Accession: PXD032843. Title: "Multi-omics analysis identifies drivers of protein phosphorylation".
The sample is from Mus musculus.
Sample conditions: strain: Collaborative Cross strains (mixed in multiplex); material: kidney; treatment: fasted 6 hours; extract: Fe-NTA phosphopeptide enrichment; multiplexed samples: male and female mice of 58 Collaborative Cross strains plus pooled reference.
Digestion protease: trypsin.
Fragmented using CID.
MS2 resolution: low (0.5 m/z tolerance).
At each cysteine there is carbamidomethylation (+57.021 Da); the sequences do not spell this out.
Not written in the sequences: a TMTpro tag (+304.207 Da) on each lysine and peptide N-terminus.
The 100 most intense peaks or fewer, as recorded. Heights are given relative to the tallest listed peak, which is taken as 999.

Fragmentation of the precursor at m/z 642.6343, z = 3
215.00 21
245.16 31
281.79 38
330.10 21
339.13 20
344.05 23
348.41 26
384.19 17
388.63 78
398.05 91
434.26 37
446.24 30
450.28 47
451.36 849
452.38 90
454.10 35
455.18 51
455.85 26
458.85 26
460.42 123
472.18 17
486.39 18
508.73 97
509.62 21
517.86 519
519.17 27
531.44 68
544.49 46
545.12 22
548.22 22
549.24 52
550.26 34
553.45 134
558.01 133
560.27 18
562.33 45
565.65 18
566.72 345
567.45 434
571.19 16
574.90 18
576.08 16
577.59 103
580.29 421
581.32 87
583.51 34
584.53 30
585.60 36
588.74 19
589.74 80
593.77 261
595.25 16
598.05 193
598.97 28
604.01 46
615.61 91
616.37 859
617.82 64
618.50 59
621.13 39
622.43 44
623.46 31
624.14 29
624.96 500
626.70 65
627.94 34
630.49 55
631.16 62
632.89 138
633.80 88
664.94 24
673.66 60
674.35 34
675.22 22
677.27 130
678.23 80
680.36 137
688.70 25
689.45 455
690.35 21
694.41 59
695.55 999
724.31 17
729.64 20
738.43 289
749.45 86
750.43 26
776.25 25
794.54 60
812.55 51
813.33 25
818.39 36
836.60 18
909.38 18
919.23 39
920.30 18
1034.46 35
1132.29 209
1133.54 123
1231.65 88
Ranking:
- EDEAS[Phospho]TDVDEK - 0.85
- EDEAST[Phospho]DVDEK - 0.10
These differ only in where the modification sits.
Mods: phosphorylation on S5
Theoretical neutral mass: 1924.8800 Da
Precursor mass error: +0.6 ppm
Explained intensity: 64%
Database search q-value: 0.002
Protein: Monocarboxylate transporter 1 (Slc16a1, P53986)
Position in protein: 457-467
Precursor neutral mass: 1924.881 Da
Order not shown by the fragments: E1-D2, E3-A4, S5-T6
Fragment matches for the leading candidate:
ion	m/z
y3	695.55
b8^2	616.37
y1	451.36
b7-H3PO4^2	517.86
y8^2 or b9-H3PO4^2	624.96
y9^2 or b10-H3PO4^2	689.45
y2	580.29
b7^2	566.72
b10^2	738.43
b7	1132.29
y9-H2O^2	680.36
b7-H2O^2	558.01
y3-H2O	677.27
b6-H3PO4^2	460.42
y4^2	398.05
y1+i	452.38
b8 or y8-NH3	1231.65
y2+i	581.32
b4	749.45
y7^2	589.74
y4	794.54
b2	549.24
y2-H2O	562.33
b5-H3PO4	818.39
b7-H3PO4	1034.46
b4+i	750.43
y5	909.38